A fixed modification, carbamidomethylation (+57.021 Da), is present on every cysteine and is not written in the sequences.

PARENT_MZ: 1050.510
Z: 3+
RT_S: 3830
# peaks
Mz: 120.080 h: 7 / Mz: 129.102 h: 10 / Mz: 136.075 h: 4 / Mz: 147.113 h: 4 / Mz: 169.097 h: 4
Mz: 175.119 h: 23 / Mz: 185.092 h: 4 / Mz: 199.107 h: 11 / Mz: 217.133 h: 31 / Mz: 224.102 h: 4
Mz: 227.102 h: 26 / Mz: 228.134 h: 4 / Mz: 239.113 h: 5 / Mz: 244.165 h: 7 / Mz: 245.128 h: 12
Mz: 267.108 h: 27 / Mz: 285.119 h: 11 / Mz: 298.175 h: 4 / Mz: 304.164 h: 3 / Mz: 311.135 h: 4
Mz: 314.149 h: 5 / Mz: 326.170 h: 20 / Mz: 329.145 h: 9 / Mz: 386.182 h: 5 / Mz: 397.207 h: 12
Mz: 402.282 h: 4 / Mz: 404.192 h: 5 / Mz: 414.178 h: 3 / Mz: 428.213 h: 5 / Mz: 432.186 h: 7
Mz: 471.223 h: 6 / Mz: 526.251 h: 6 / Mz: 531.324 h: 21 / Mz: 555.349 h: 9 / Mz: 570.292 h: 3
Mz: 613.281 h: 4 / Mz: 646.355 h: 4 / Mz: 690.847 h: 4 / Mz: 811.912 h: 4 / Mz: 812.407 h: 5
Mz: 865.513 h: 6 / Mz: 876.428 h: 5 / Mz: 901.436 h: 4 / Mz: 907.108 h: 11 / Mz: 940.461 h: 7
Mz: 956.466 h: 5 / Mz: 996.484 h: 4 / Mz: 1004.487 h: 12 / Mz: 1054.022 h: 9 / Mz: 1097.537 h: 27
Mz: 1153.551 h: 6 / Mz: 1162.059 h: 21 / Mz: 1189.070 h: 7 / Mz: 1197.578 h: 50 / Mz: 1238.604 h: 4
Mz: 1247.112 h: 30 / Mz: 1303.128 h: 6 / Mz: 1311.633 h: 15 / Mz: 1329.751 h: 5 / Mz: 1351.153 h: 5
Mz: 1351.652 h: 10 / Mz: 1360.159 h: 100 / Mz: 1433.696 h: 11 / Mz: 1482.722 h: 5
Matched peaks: 175.119 (y1 +R) | 402.282 (y3 +VK) | 531.324 (y4 +E) | 646.355 (y5 +D) | 690.847 (y11^2) | 811.912 (y13^2 +LE) | 876.428 (y14^2 +E) | 940.461 (y15^2 +Q) | 1004.487 (y16^2 +Q) | 1054.022 (y17^2 +V) | 1097.537 (y18^2 +S) | 1162.059 (y19^2 +E) | 1197.578 (y20^2 +A) | 1247.112 (y21^2 +V) | 1311.633 (y22^2 +E) | 1360.159 (y23^2 +P) | 1433.696 (y24^2 +F) | 1153.551 (y19-17^2) | 1189.070 (y20-17^2) | 1238.604 (y21-17^2) | 1303.128 (y22-17^2) | 1351.153 (y23-18^2) | 1351.652 (y23-17^2) | 185.092 (internal SP) | 199.107 (internal PE-28) | 217.133 (internal PF-28) | 227.102 (internal PE) | 228.134 (internal VQ) | 245.128 (internal PF) | 311.135 (internal AQE-18) | 326.170 (internal PEV) | 329.145 (internal AQE) | 397.207 (internal PEVA) | 471.223 (internal PFPE) | 526.251 (internal PEVAE) | 570.292 (internal PFPEV) | 613.281 (internal PEVAES) | 120.080 (F immonium) | 136.075 (Y immonium) | 812.407 (y13^2+i)
Candidate: (ac)-GSPFPEVAESVQQELESYRAQEDEVKR
How sure: 0.99
Modifications: acetylation on the N-terminus | Monoisotopic mass: 3148.4949 Da | Intensity explained: 78% | Bond coverage: 17 of 26 | From protein: Sec1 family domain-containing protein 1 (SCFD1, Q8WVM8) | Position in protein: 331-357 | Protein's organism: Homo sapiens | Precursor neutral mass: 3148.508 Da

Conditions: Species sampled: Homo sapiens. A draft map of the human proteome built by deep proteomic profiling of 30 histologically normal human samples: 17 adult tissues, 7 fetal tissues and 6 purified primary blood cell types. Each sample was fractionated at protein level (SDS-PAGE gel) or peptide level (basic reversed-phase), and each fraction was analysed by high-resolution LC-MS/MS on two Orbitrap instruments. Experimental condition: clinical group: histologically normal; time: fetal; material: testis; extract: basic reversed-phase peptide fractionation; method: basic reversed-phase fractionation, LTQ Orbitrap Elite; fraction: 14. Digest: trypsin. The technique used to fragment the peptides was HCD.